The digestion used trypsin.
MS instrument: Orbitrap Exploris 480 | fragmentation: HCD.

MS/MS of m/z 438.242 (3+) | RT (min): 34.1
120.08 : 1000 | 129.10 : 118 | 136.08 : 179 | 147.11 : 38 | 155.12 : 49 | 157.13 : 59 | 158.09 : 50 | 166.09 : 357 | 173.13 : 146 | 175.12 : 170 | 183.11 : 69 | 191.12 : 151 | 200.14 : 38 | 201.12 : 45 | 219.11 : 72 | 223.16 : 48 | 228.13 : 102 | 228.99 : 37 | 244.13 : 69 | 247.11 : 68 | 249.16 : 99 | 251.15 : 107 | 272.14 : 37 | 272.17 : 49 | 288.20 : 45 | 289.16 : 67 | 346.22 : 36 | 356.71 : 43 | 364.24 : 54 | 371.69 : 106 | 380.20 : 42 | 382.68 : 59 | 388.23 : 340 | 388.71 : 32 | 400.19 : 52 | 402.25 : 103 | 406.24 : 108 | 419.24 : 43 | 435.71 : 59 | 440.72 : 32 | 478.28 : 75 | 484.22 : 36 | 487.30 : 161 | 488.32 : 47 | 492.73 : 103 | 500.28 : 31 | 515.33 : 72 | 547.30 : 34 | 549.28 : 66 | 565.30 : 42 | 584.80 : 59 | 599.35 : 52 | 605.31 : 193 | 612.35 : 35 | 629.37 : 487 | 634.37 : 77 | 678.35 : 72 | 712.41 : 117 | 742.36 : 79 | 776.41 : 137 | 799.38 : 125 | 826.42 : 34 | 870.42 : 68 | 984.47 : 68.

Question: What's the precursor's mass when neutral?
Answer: Multiplying (m/z − 1.00728) by 3 gives a neutral mass of 1311.704 Da.

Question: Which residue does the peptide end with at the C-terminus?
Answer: Arginine (R).

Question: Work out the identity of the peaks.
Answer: 120.08 immonium F | 388.23 y3 | 175.12 y1 | 487.30 y4 | 251.15 b2 | 634.37 y5 | 478.28 b4 | 289.16 y2 | 364.24 b3 | 158.09 y1-NH3 | 223.16 a2 | 565.30 b5 | 272.14 y2-NH3 | 346.22 b3-H2O | 547.30 b5-H2O | 826.42 b7

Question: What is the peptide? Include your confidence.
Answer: HLLNSNFVVNR [99%]

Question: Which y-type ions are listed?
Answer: y1, y2, y3, y4 and y5.

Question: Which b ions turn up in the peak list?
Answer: b2, b3, b4, b5 and b7.

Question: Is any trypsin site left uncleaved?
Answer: Count: 0.

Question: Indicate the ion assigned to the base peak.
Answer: m/z 120.08 represents immonium F, namely the immonium ion of phenylalanine.